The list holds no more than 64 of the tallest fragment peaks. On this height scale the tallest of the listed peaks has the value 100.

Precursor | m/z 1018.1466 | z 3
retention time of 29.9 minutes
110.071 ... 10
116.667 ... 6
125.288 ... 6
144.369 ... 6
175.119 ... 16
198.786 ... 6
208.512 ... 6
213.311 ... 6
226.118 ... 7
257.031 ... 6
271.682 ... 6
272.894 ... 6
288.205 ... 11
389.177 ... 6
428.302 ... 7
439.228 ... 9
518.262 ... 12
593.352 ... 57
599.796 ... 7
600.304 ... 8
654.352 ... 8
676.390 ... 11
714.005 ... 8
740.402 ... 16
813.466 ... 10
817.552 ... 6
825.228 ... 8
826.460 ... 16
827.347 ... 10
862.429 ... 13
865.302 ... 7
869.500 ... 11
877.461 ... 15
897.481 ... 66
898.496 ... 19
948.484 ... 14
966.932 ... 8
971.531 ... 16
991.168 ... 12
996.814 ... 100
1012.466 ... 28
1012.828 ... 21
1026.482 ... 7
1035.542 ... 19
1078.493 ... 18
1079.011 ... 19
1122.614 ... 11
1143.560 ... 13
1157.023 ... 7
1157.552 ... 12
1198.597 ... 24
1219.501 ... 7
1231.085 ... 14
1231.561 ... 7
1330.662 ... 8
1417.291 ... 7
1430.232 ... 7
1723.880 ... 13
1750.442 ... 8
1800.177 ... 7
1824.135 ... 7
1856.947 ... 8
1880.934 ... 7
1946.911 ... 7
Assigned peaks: parent-CH4SO+++ = 996.81, b9 = 897.48, y5 = 593.35, parent-NH3+++ = 1012.47, y10 = 1198.60, y18++ = 1078.49, y1 = 175.12, y7 = 877.46, y8 = 948.48, y9++ = 518.26, y2 = 288.21, y6-CH4SO = 676.39, Imm-H = 110.07, y7++ = 439.23, b6 = 654.35, y10++ = 599.80, b21++ = 1157.02
Peptide call: DRAPLTATAPQLDDEEMYSAHM(ox)PAHLR (0.90)
Modifications: oxidation on M22 | Theoretical neutral mass: 3051.4179 Da | Error: +0.0 ppm | Explained intensity: 48% | Source protein: Marginal zone B- and B1-cell-specific protein (MZB1, Q8WU39) | Position in protein: 23-49 | Residues the ladder does not order: D1-T6, A7-A9, P10-M17, P23-H25

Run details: Species sampled: Homo sapiens. Fragmented by HCD.